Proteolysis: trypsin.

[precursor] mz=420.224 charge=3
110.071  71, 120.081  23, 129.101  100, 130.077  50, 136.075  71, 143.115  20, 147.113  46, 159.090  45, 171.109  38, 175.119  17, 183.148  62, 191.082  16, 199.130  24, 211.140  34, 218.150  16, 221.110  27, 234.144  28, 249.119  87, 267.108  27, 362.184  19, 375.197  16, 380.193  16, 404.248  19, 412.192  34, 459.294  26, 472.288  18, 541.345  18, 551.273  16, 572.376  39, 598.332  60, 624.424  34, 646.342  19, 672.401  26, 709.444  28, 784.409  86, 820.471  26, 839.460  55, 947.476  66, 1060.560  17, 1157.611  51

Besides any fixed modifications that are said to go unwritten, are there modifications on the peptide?
No modification to report.

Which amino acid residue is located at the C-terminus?
Lysine, i.e. K.

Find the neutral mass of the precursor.
Using (m/z − 1.00728) × 3, the mass is 1257.650 Da.

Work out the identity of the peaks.
147.113 [y1], 234.144 [y2], 404.248 [y4], 598.332 [y6], 784.409 [y7], 947.476 [y8], 1060.560 [y9], 1157.611 [y10], 129.101 [y1-18], 110.071 [Imm-H], 136.075 [Imm-Y], 159.090 [Imm-W]

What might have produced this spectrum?
1. TPLYWGHAVSK | 99%

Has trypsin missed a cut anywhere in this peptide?
None were missed.